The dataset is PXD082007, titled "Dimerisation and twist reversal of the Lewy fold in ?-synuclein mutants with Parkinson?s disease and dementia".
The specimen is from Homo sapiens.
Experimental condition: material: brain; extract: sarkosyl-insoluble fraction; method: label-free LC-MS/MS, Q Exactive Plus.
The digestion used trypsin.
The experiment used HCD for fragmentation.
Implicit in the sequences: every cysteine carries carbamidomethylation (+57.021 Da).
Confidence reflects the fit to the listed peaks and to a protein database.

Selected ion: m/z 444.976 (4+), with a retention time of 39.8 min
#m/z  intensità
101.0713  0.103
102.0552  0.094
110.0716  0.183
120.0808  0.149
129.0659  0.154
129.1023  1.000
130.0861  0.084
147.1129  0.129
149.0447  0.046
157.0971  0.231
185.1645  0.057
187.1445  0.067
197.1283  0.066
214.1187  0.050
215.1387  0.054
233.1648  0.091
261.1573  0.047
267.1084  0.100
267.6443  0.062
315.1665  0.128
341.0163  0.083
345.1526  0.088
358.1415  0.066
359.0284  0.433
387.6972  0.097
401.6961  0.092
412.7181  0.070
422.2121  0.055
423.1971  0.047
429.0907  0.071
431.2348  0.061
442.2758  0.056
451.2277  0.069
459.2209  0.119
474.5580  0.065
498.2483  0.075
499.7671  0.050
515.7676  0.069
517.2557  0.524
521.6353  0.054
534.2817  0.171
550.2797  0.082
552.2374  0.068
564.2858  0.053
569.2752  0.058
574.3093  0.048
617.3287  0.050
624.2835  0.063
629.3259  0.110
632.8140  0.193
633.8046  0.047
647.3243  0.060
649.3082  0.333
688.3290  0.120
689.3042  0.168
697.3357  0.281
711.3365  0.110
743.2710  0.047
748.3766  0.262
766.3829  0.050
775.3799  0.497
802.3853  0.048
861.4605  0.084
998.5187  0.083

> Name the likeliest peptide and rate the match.
AGVGVEHEHLVDCARK, probability 99%

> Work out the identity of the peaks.
| m/z | ion |
|---|---|
| 129.1023 | y1-H2O |
| 517.2557 | y13 3+ |
| 775.3799 | y13 2+ |
| 649.3082 | y5 |
| 697.3357 | y11 2+ |
| 748.3766 | y6 |
| 157.0971 | internal GV |
| 632.8140 | y10 2+ |
| 110.0716 | H immonium |
| 534.2817 | y4 |
| 129.0659 | b2 |
| 147.1129 | y1 |
| 688.3290 | y11-H2O 2+ |
| 101.0713 | a2 |
| 267.1084 | internal EH |
| 102.0552 | E immonium |
| 861.4605 | y7 |
| 130.0861 | y1-NH3 |
| 998.5187 | y8 |
| 550.2797 | y14 3+ |
| 498.2483 | y12 3+ |
| 267.6443 | y4 2+ |
| 431.2348 | y7 2+ |
| 422.2121 | y10 3+ |
| 564.2858 | y9 2+ |
| 214.1187 | internal GVG |
| 499.7671 | y8 2+ |
| 423.1971 | internal GVEH |